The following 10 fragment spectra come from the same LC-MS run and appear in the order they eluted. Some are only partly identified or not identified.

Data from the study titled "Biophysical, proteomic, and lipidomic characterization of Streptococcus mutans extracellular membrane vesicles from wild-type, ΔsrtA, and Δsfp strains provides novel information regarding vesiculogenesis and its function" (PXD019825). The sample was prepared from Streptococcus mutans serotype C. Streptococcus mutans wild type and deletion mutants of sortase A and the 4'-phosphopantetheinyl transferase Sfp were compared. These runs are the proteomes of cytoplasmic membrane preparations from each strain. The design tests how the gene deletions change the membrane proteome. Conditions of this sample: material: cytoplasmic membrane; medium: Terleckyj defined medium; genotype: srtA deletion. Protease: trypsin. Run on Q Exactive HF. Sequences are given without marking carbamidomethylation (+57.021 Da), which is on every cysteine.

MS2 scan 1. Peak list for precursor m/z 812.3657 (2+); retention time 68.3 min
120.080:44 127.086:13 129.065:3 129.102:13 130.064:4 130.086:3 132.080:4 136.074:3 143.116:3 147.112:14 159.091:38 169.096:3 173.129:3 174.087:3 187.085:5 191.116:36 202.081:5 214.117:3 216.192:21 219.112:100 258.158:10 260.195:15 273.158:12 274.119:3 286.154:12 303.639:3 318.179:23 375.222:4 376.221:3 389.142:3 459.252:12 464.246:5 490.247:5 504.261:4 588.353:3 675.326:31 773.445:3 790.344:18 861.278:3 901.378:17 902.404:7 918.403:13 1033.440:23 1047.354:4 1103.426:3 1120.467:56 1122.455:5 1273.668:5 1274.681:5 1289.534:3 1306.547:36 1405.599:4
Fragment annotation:
147.112,y_1
260.195,y_2
375.222,y_3
490.247,y_4
675.326,y_6
790.344,y_7
918.403,y_8
1033.440,y_9
1120.467,y_10
1306.547,y_11
219.112,b_2
318.179,b_3
504.261,b_4
129.102,y_1-H2O
130.086,y_1-NH3
901.378,y_8-NH3
191.116,a_2
258.158,internal-VW-CO
274.119,internal-WS
286.154,internal-VW
389.142,internal-WSD
120.080,Imm-F
159.091,Imm-W
First choice: FAVWSDQN(deam)GQDDLK 99%
Mods: deamidation on N8

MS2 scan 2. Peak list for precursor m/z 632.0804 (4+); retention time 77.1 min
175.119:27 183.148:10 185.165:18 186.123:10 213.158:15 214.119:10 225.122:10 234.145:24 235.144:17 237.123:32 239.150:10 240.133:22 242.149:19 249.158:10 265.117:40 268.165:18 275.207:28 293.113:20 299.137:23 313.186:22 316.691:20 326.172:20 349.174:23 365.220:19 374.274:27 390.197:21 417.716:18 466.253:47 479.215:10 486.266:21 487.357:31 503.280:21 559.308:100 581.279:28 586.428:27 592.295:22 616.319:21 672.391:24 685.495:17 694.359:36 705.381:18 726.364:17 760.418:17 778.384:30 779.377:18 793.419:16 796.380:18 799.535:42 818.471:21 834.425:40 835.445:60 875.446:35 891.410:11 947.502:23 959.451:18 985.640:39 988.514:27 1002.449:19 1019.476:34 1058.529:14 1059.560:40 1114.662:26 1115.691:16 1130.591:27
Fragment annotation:
275.207,y_2
374.274,y_3
487.357,y_4
586.428,y_5
685.495,y_6
799.535,y_7
985.640,y_9
1019.476,b_17(2+)
239.150,b_2-H2O
240.133,b_2-NH3
313.186,internal-VNV
479.215,internal-YESV
First choice: QKVYDFSDTYYESVNVVIVKK selected as M+1 90%
Mods: none; Source protein: Transporter substrate-binding domain-containing protein (IGS65_004050, A0AAX1K4K2)

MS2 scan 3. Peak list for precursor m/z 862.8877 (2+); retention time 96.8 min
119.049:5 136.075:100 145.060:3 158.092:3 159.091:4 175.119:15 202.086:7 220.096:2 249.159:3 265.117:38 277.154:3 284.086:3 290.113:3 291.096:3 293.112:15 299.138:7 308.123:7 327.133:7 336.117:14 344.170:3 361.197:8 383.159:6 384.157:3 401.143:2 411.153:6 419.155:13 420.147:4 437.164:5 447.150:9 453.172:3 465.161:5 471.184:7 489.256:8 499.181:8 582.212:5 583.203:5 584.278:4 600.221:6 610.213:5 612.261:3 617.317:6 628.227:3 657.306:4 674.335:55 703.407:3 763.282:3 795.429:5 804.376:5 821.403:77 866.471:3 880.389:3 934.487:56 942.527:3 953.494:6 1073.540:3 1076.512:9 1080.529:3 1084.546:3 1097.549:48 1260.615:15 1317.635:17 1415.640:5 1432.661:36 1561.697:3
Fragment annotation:
175.119,y_1
361.197,y_2
489.256,y_3
617.317,y_4
674.335,y_5
821.403,y_6
934.487,y_7
1097.549,y_8
1260.615,y_9
1317.635,y_10
1432.661,y_11
1561.697,y_12
293.112,b_2
465.161,b_4
628.227,b_5
158.092,y_1-NH3
344.170,y_2-NH3
657.306,y_5-NH3
804.376,y_6-NH3
1080.529,y_8-NH3
1415.640,y_11-NH3
447.150,b_4-H2O
610.213,b_5-H2O
265.117,a_2
437.164,a_4
249.159,internal-YL-CO
277.154,internal-YL
299.138,internal-YY-CO
327.133,internal-YY
336.117,internal-N(deam)GY
384.157,internal-GYY
499.181,internal-N(deam)GYY
136.075,Imm-Y
159.091,Imm-W
First choice: YEN(deam)GYYLFGQQWR 99%
Mods: deamidation on N3; Source protein: Glucosyltransferase-SI (gtfC, P13470)

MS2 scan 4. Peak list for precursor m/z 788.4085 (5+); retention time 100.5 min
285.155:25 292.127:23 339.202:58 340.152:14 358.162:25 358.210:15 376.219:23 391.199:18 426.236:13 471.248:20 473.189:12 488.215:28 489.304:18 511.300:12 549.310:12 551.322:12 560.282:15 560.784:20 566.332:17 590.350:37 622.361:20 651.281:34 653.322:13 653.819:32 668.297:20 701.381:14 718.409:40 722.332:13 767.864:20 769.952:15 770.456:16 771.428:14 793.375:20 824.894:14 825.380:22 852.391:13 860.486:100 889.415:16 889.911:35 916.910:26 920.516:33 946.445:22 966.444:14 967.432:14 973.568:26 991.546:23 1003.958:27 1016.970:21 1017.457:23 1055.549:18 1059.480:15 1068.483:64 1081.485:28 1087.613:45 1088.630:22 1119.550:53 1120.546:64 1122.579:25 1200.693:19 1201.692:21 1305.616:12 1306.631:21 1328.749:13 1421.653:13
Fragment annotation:
376.219,y_3
489.304,y_4
590.350,y_5
718.409,y_6
860.486,y_8
973.568,y_9
1087.613,y_10
1200.693,y_11
1328.749,y_12
769.952,y_14(2+)
292.127,b_2
391.199,b_3
668.297,b_5
358.210,y_3-H2O
701.381,y_6-NH3
771.428,y_7-H2O
488.215,b_4-NH3
651.281,b_5-NH3
339.202,internal-PLQ
426.236,internal-SPLQ
566.332,internal-PLQLN
770.456,y_14(2+) isotope
1201.692,y_11 isotope
First choice: QYVNYMNAQLGIHQTYNTATSPLQLNLAAQTIQTK selected as M+1 35% / QYVNYMN(deam)AQLGIHQTYNTATSPLQLNLAAQTIQTK 25% / QYVNYMNAQLGIHQTYN(deam)TATSPLQLNLAAQTIQTK 15% / QYVNYMNAQ(deam)LGIHQTYNTATSPLQLNLAAQTIQTK 5%
Either deamidation, or the instrument picked a heavier isotope.

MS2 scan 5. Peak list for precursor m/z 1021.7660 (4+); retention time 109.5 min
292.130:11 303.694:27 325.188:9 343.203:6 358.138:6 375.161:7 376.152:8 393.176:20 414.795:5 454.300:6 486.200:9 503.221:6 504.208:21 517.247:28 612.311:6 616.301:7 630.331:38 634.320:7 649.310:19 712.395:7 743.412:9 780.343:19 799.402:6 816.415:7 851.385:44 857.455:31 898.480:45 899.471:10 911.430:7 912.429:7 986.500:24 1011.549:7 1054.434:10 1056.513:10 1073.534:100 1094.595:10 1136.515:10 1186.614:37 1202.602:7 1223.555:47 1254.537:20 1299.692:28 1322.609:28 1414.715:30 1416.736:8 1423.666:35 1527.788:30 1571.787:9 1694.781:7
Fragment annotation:
517.247,y_4
630.331,y_5
743.412,y_6
857.455,y_7
986.500,y_8
1073.534,y_9
1186.614,y_10
1299.692,y_11
1414.715,y_12
1527.788,y_13
292.130,b_2
393.176,b_3
634.320,b_5
1056.513,y_9-NH3
375.161,b_3-H2O
376.152,b_3-NH3
503.221,b_4-H2O
504.208,b_4-NH3
616.301,b_5-H2O
816.415,b_7-H2O
First choice: QYTQITVTGNEAEHSDLPTNKEVLDLISENILNNNR selected as M+1 80%

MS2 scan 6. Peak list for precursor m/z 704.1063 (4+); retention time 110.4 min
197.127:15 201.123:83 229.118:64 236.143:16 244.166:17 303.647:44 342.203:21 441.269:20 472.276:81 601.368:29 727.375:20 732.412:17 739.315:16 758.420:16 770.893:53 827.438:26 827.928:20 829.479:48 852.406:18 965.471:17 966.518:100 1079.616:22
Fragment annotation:
601.368,y_5
829.479,y_7
1079.616,y_9
727.375,y_13(2+)
770.893,y_14(2+)
827.438,y_15(2+)
229.118,b_2
201.123,a_2
441.269,internal-LDVL
First choice: VETNVETGETVISGMGELHLDVLVDR selected as M+1 85% / VETN(deam)VETGETVISGMGELHLDVLVDR 5%
Either deamidation, or the instrument picked a heavier isotope.
Mods: none; Source protein: Elongation factor G (fusA, Q8DVV4)

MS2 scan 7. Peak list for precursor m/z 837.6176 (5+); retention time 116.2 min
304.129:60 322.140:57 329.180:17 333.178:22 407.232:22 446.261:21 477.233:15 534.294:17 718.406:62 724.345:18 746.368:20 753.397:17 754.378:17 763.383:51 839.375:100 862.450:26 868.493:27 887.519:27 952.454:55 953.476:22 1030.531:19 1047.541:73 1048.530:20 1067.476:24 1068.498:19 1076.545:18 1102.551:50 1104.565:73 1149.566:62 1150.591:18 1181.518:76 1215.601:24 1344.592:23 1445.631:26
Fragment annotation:
333.178,y_3
446.261,y_4
724.345,y_6
839.375,y_7
952.454,y_8
1067.476,y_9
1181.518,y_10
1344.592,y_11
1445.631,y_12
477.233,b_4
718.406,b_6
1102.551,b_10
1149.566,b_21(2+)
1076.545,b_20-NH3(2+)
First choice: ALYEKIPTADLEENKPGIADEVALGVTYNDIDDYLEGK selected as M+2 80% / ALYEKIPTADLEEN(deam)KPGIADEVALGVTYNDIDDYLEGK selected as M+1 5%
Either deamidation, or the instrument picked a heavier isotope.
Source protein: NH(3)-dependent NAD(+) synthetase (nadE, Q8CWY4)

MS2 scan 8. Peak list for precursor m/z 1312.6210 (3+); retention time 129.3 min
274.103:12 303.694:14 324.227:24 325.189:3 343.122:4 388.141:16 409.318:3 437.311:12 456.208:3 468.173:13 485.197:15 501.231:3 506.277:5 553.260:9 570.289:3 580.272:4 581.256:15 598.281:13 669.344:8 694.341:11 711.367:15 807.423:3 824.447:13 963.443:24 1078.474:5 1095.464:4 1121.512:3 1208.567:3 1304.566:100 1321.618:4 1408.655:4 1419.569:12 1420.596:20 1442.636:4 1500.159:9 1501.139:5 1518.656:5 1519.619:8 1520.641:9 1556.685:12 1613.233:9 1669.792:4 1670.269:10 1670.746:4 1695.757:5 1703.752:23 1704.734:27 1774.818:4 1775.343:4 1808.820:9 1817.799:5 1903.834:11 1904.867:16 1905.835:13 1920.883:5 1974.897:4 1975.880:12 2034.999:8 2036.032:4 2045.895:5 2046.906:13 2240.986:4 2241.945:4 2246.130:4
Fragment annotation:
506.277,y_4
669.344,y_5
963.443,y_7
1078.474,y_8
1304.566,y_10
1419.569,y_11
1518.656,y_12
1704.734,y_14
1817.799,y_15
1904.867,y_16
1975.880,y_17
2046.906,y_18
2240.986,y_20
1442.636,y_26(2+)
1500.159,y_27(2+)
1556.685,y_28(2+)
1613.233,y_29(2+)
1669.792,y_30(2+)
1774.818,y_32(2+)
274.103,b_3
388.141,b_4
485.197,b_5
598.281,b_6
711.367,b_7
824.447,b_8
468.173,b_5-NH3
580.272,b_6-H2O
581.256,b_6-NH3
694.341,b_7-NH3
807.423,b_8-NH3
570.289,a_6
324.227,internal-PIL
437.311,internal-PILL
First choice: SDANPILLIDENEVTAGHAASIGQ(deam)VDPEDMYYLMSR 85% / SDANPILLIDEN(deam)EVTAGHAASIGQVDPEDMYYLMSR 10%
Too few site-determining ions to place the modification firmly.
Mods: deamidation on Q24; Source protein: Fe-S cluster assembly protein SufD (sufD, A0AAX1K0Z8)

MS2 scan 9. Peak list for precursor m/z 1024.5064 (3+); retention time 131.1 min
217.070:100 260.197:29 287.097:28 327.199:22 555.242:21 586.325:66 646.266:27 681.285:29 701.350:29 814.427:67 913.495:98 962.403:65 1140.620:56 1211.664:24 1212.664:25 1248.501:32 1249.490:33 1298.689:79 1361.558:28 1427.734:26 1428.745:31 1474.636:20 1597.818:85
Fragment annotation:
260.197,y_2
586.325,y_4
701.350,y_5
814.427,y_6
913.495,y_7
1140.620,y_9
1211.664,y_10
1298.689,y_11
1427.734,y_12
1597.818,y_14
646.266,b_5
962.403,b_8
1248.501,b_11
1361.558,b_12
681.285,b_12(2+)
1474.636,b_13
287.097,internal-N(deam)GN
327.199,internal-NIV
555.242,internal-LDYY
1212.664,y_10 isotope
1428.745,y_12 isotope
First choice: TMEHFSTQN(deam)GNLLGLESANIVLDYYLK 75% / TMEHFSTQNGN(deam)LLGLESANIVLDYYLK 15%
Too few site-determining ions to place the modification firmly.
Source protein: Aminotransferase class III-fold pyridoxal phosphate-dependent enzyme (IGS65_005980, A0AAX1K179)

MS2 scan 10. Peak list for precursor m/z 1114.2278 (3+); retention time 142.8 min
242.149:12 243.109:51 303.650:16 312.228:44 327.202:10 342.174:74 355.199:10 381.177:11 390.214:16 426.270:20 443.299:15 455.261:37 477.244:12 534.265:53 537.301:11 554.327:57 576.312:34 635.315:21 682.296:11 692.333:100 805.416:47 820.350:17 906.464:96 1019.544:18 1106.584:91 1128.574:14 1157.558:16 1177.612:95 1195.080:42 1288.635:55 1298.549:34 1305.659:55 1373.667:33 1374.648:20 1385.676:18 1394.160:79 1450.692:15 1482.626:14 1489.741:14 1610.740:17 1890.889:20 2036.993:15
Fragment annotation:
390.214,y_3
477.244,y_4
534.265,y_5
635.315,y_6
692.333,y_7
805.416,y_8
906.464,y_9
1019.544,y_10
1106.584,y_11
1177.612,y_12
1305.659,y_13
1890.889,y_18
1195.080,y_24(2+)
1394.160,y_28(2+)
312.228,b_3
426.270,b_4
554.327,b_5
1288.635,y_13-NH3
1157.558,y_23-H2O(2+)
1385.676,y_28-NH3(2+)
537.301,b_5-NH3
242.149,internal-LQ
243.109,internal-NQ
327.202,internal-LVN
342.174,internal-VNQ
455.261,internal-LVNQ
First choice: VLVNQPDSVGGIGDVYTDALQASLTLGTGSWGK + a sodium ion in place of a proton (+21.982 Da) (site open) 90%
Source protein: Aldehyde-alcohol dehydrogenase (adhE, A0AAX1K2M4)